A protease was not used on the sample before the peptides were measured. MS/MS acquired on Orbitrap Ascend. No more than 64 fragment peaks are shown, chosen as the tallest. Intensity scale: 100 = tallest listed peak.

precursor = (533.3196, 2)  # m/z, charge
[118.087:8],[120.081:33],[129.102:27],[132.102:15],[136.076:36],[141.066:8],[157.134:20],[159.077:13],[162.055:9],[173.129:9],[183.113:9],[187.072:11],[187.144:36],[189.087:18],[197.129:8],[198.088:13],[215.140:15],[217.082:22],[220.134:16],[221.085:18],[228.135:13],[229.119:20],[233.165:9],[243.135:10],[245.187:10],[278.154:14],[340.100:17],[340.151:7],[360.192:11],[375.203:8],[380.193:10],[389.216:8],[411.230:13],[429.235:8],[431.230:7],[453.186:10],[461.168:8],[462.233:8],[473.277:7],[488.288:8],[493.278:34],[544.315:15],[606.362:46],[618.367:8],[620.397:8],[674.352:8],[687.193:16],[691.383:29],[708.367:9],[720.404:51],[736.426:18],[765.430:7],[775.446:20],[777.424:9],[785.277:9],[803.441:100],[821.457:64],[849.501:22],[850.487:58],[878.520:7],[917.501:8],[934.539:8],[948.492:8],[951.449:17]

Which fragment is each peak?
* 132.102 = y1
* 245.187 = y2
* 380.193 = b3
* 411.230 = b7++
* 493.278 = b4
* 606.362 = b5
* 720.404 = b6
* 803.441 = b7-H2O
* 821.457 = b7
* 934.539 = b8

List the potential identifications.
HELLINTLI
Posterior probability: 0.99

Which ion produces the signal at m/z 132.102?
The signal at m/z 132.102 corresponds to y1, namely the last residue (I), charge 1+.

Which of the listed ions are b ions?
b3, b4, b5, b6, b7 and b8.